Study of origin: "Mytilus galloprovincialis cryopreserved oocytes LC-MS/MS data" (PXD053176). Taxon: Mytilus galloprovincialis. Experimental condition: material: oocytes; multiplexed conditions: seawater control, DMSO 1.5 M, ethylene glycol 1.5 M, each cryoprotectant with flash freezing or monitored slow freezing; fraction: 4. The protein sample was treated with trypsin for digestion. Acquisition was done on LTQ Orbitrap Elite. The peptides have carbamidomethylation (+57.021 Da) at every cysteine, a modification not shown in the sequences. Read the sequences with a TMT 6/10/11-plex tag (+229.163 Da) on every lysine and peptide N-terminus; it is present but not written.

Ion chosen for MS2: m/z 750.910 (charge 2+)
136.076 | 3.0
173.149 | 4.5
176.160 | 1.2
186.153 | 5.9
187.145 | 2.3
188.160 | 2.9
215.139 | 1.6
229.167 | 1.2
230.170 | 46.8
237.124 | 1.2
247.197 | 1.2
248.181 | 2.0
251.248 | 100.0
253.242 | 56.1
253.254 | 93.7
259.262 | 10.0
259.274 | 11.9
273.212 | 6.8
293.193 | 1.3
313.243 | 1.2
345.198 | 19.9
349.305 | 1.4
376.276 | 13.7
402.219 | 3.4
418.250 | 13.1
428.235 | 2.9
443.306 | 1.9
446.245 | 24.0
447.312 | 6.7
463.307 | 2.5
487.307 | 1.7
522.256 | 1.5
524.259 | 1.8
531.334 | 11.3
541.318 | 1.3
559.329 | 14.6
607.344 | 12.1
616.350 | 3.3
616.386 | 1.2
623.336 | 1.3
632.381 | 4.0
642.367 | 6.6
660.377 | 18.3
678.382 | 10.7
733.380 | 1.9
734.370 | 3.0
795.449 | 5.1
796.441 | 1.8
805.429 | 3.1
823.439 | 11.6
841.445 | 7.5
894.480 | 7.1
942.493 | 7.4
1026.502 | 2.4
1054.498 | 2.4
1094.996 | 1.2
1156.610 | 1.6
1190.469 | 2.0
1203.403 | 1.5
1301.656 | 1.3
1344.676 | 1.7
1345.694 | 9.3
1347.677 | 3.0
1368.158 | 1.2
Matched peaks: 376.276 -> y1 | 447.312 -> y2 | 607.344 -> y3 | 678.382 -> y4 | 841.445 -> y5 | 942.493 -> y6 | 345.198 -> b1 | 446.245 -> b2 | 559.329 -> b3 | 660.377 -> b4 | 823.439 -> b5 | 894.480 -> b6 | 428.235 -> b2-H2O | 541.318 -> b3-H2O | 642.367 -> b4-H2O | 805.429 -> b5-H2O | 418.250 -> a2 | 531.334 -> a3 | 632.381 -> a4 | 795.449 -> a5 | 136.076 -> imm Y | 230.170 -> whole tag
Proposed sequence: DTITYACAK (99%)
Modifications: only the fixed ones | Chemical formula: C60[13C]8H111N13[15N]2O20S | Calculated monoisotopic mass: 1499.8060 Da | Share of listed intensity explained: 41% | Cleavages seen: 8 of 8 | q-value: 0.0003 | Source protein: Sushi domain-containing protein (MGAL_10B004411, A0A8B6CEJ0) | Protein positions: 103-111 | Neutral mass: 1499.805 Da | Order not fixed by the main ion series: none